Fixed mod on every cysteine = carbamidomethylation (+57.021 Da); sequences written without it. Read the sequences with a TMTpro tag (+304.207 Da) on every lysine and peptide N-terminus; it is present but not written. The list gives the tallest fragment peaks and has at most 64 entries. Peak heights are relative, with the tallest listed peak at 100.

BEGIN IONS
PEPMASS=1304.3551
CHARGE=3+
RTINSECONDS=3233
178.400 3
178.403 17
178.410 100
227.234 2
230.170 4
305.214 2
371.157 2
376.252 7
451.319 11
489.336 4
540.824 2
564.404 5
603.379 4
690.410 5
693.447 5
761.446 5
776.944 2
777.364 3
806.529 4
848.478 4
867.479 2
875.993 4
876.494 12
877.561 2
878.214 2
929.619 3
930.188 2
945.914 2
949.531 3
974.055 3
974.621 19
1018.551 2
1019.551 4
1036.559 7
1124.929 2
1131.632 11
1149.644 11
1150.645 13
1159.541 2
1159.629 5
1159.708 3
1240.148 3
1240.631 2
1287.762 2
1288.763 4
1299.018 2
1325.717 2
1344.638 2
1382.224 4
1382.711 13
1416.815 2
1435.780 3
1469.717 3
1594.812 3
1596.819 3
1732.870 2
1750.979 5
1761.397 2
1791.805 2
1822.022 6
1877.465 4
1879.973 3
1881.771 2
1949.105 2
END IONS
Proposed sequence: ALNSASTSLPTSCPGSEPVPTHQQGQPALELK
How sure: 0.99
Could also be: none in contention
Calculated monoisotopic mass: 3910.0392 Da; Error: +1.1 ppm; Backbone bonds with an ion: 21 of 31; Protein: Transforming acidic coiled-coil-containing protein 3 (TACC3, Q9Y6A5); Protein positions: 490-521; Organism: Homo sapiens; Precursor neutral mass: 3910.043 Da
Assignments:
- whole tag, 305.214
- internal PGSE, 371.157
- b1, 376.252
- y1, 451.319
- b2, 489.336
- y2, 564.404
- b3, 603.379
- b4, 690.410
- y3, 693.447
- b5, 761.446
- y11++, 776.944
- y4, 806.529
- b6, 848.478
- y13-NH3++, 867.479
- y13++, 875.993
- y5, 877.561
- b7, 949.531
- y15++, 974.055
- y6, 974.621
- b8-H2O, 1018.551
- b8, 1036.559
- b9-H2O, 1131.632
- b9, 1149.644
- b9 iso1, 1150.645
- y8, 1159.708
- y9, 1287.762
- y9 iso1, 1288.763
- b13, 1594.812
- y13, 1750.979

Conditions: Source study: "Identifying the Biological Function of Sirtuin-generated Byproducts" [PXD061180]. Sampled organism(s): Homo sapiens. Sample details: strain: HCT116; material: cell lysate; extract: soluble fraction after 48-58 °C heat gradient; multiplexed treatments: water control, O-acetyl-ADP-ribose, ADP-ribose, nicotinamide, NAD, AMP (1 mM each). Proteins were cut into peptides with trypsin. The peptide ions were fragmented by HCD; the mass spectrometer was Orbitrap Fusion Lumos.